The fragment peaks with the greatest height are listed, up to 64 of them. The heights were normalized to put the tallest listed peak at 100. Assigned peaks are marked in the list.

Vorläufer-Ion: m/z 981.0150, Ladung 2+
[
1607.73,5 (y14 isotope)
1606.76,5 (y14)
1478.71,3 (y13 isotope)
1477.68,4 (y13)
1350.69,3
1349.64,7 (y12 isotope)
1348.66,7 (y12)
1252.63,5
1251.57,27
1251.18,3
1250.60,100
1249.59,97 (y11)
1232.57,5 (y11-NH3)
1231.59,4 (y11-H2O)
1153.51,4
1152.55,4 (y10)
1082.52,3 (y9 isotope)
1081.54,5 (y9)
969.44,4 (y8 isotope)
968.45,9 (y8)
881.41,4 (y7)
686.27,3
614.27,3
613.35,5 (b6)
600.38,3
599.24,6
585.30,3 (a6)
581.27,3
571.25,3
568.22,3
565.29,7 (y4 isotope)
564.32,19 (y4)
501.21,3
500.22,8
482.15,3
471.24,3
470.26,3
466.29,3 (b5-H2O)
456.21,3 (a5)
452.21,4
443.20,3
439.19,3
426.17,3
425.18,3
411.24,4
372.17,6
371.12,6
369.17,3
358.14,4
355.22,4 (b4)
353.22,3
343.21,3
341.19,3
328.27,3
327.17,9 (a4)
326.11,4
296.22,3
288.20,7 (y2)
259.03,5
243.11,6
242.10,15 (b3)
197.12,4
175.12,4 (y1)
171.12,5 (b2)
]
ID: LGAIEEVPALSTTDFEIR (almost certain, 99%)
Modifications: none; Monoisotopic mass: 1960.0153 Da; Error: +0.1 ppm; Explained intensity: 49%; Bond coverage: 13 of 17; Source protein: Biotin carboxylase (Tery_2188, Q113A6); Organism: Trichodesmium erythraeum; Residues the ladder does not order: L1-G2, T12-D14, F15-E16

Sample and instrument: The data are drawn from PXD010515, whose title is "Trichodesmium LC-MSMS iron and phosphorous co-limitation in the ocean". The origin of the sample is Trichodesmium erythraeum IMS101. Recorded for this sample: strain: IMS101. Proteins were proteolysed with trypsin. Instrument = Orbitrap Fusion. The fragment scans are low resolution (about ±0.5 m/z).